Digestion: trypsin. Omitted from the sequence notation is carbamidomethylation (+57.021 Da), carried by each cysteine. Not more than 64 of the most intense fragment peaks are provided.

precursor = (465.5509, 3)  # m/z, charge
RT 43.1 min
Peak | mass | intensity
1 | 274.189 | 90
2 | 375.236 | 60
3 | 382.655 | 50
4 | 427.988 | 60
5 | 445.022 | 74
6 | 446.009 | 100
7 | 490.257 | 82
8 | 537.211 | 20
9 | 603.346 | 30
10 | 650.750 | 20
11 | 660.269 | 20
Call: DSVWGLSCDTVR
Confidence in the match: probable, 90%
Other candidates: none
Modifications: only the fixed ones; Calculated mass: 1393.6296 Da; Precursor mass error: +0.9 ppm; Explained intensity: 38%; Backbone bonds with an ion: 3 of 11; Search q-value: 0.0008; Protein match: Afadin- and alpha-actinin-binding protein (Ssx2ip, Q8VC66); Protein positions: 325-336; Protein's organism: Mus musculus; Observed mass: 1393.631 Da
Fragment annotation:
274.19: y2
375.24: y3
490.26: y4